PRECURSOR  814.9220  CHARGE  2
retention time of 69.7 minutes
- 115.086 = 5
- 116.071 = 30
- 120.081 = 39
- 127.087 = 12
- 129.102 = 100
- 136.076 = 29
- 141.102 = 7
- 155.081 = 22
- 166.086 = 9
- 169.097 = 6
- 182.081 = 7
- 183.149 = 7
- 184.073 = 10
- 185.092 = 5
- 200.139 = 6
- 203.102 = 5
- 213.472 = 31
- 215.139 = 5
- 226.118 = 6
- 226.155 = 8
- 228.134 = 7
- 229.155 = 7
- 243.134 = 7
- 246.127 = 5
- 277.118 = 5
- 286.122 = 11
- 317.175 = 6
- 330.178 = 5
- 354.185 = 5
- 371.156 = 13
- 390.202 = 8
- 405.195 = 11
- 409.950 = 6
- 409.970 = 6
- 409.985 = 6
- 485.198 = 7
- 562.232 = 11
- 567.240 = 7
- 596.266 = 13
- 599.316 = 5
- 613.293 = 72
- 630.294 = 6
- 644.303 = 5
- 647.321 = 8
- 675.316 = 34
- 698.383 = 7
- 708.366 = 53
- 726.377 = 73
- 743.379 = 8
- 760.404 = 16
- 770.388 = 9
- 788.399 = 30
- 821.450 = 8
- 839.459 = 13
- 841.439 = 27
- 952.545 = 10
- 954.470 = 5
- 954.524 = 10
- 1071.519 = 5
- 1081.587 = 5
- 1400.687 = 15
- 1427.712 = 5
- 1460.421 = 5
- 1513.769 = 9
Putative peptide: GPMFELLPGESNKIP
Estimated probability: 99%
PTMs: none
Chemical formula: C74H117N17O22S
Monoisotopic mass: 1627.8280 Da
Mass error: +0.9 ppm
Matched intensity: 50%
Cleavages seen: 8 of 14
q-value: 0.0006
Protein match: Serglycin (SRGN, P10124)
Position in protein: 54-68
Neutral mass: 1627.829 Da
Order taken from the database: G1-P2, F4-E5, P8-E10, S11-K13
Annotated peaks:
- 115.086 = 5 = unassigned
- 116.071 = 30 = y1+
- 120.081 = 39 = immonium F
- 127.087 = 12 = a2+
- 129.102 = 100 = unassigned
- 136.076 = 29 = unassigned
- 141.102 = 7 = unassigned
- 155.081 = 22 = b2+
- 166.086 = 9 = unassigned
- 169.097 = 6 = unassigned
- 182.081 = 7 = unassigned
- 183.149 = 7 = unassigned
- 184.073 = 10 = unassigned
- 185.092 = 5 = unassigned
- 200.139 = 6 = unassigned
- 203.102 = 5 = unassigned
- 213.472 = 31 = unassigned
- 215.139 = 5 = unassigned
- 226.118 = 6 = unassigned
- 226.155 = 8 = unassigned
- 228.134 = 7 = unassigned
- 229.155 = 7 = y2+
- 243.134 = 7 = unassigned
- 246.127 = 5 = unassigned
- 277.118 = 5 = unassigned
- 286.122 = 11 = b3+
- 317.175 = 6 = unassigned
- 330.178 = 5 = internal-SNK
- 354.185 = 5 = unassigned
- 371.156 = 13 = internal-PGES
- 390.202 = 8 = internal-FEL
- 405.195 = 11 = unassigned
- 409.950 = 6 = unassigned
- 409.970 = 6 = unassigned
- 409.985 = 6 = unassigned
- 485.198 = 7 = internal-PGESN
- 562.232 = 11 = b5+
- 567.240 = 7 = unassigned
- 596.266 = 13 = unassigned
- 599.316 = 5 = unassigned
- 613.293 = 72 = internal-PGESNK
- 630.294 = 6 = unassigned
- 644.303 = 5 = unassigned
- 647.321 = 8 = a6+
- 675.316 = 34 = b6+
- 698.383 = 7 = unassigned
- 708.366 = 53 = unassigned
- 726.377 = 73 = y7-H2O+
- 743.379 = 8 = unassigned
- 760.404 = 16 = a7+
- 770.388 = 9 = b7-H2O+
- 788.399 = 30 = b7+
- 821.450 = 8 = unassigned
- 839.459 = 13 = unassigned
- 841.439 = 27 = y8+
- 952.545 = 10 = unassigned
- 954.470 = 5 = unassigned
- 954.524 = 10 = y9+
- 1071.519 = 5 = b10+
- 1081.587 = 5 = unassigned
- 1400.687 = 15 = b13+
- 1427.712 = 5 = unassigned
- 1460.421 = 5 = unassigned
- 1513.769 = 9 = b14+

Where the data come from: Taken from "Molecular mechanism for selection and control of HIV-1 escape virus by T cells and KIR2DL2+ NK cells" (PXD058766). The study covers Homo sapiens and Human immunodeficiency virus 1. The study examines how HLA-C*12:02-restricted CD8+ T cells select an HIV-1 Pol escape mutant (PolV472A) and how KIR2DL2+ NK cells recognise cells infected with it. HLA class I immunopeptidomes were profiled from CD4.221-C*12:02 cells infected with wild-type NL4-3 or the PolV472A mutant virus, each sample split into odd and even HPLC fraction pools. The sample: strain: CD4.221-C*12:02; material: B lymphoblastoid cells; treatment: HIV-1 NL4-3 PolV472A infection; genotype: virus Pol V472A mutant; time: 3 days post infection; extract: HLA class I peptides (W6/32 immunoprecipitation); fraction: even fraction pool. A protease was not used on the sample before the peptides were measured. The spectra were recorded on Q Exactive HF.